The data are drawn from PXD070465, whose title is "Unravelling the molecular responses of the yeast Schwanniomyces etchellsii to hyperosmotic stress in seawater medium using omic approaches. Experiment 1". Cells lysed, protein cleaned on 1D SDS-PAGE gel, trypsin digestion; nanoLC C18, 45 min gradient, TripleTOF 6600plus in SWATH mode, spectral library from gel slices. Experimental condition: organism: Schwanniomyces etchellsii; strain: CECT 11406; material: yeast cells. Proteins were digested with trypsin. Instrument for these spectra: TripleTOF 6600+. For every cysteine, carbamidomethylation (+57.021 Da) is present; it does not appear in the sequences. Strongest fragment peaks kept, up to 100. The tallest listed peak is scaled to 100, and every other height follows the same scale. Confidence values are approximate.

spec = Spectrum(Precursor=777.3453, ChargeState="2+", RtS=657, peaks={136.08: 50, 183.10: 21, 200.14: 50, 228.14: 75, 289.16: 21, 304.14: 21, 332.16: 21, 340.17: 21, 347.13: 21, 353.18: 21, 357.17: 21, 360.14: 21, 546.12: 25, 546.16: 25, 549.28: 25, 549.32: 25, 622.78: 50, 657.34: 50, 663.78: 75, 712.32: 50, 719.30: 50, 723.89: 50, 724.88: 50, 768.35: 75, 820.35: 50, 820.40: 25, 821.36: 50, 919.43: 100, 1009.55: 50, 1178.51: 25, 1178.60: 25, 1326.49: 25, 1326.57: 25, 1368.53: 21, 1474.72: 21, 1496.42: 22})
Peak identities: y2 = 289.16; y7 = 719.30; y8 = 820.35; y9 = 919.43; y12 = 1326.57; y12^2 = 663.78; b2 = 228.14; b3 = 357.17; b11 = 1178.51; prec-H2O^2 = 768.35; immonium Y = 136.08
Proposed peptide: QVEDYVTGNDGSNR (secure, 99%)
Chemical formula: C62H96N20O27
Calculated mass: 1552.6754 Da
Matched intensity: 42%
Backbone bonds with an ion: 7 of 13
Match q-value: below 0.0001
Precursor neutral mass: 1552.676 Da